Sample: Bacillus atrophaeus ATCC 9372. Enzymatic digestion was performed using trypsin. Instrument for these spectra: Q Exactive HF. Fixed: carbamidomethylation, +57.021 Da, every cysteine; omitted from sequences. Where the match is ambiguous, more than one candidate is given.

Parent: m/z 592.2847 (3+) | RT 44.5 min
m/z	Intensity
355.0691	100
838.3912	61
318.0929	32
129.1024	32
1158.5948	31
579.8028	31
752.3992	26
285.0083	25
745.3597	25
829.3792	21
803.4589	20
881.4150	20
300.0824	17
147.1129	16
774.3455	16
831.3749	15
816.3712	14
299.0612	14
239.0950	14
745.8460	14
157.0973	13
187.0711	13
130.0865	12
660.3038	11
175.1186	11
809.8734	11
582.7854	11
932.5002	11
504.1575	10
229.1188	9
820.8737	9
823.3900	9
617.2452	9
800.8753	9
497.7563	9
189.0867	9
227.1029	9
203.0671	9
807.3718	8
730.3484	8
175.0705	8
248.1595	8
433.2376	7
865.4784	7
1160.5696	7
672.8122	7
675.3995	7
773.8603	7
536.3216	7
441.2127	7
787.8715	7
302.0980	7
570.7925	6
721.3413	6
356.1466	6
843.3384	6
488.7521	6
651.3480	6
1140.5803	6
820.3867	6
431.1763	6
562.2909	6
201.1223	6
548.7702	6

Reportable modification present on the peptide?
Yes, the peptide is modified: deamidation on N2.

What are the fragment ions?
147.1129 is y1 +K; 675.3995 is y6; 803.4589 is y8 +GA; 932.5002 is y9 +E; 1158.5948 is y11 +PE; 579.8028 is y11++; 730.3484 is y14++ +DGE; 773.8603 is y15++ +S; 831.3749 is y16++ +N[+0.9840]; 229.1188 is b2 +IN[+0.9840]; 431.1763 is b4 +SD; 617.2452 is b6 +GE; 843.3384 is b8 +PE; 129.1024 is y1-H2O; 130.0865 is y1-NH3; 1140.5803 is y11-H2O; 570.7925 is y11-H2O++; 721.3413 is y14-H2O++; 201.1223 is a2; 300.0824 is int N[+0.9840]SD-H2O; 302.0980 is int DGE; 318.0929 is int N[+0.9840]SD; 356.1466 is int EPE

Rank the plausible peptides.
IN[+0.9840]SDGEPEEGAASKIEK
Match probability: 0.99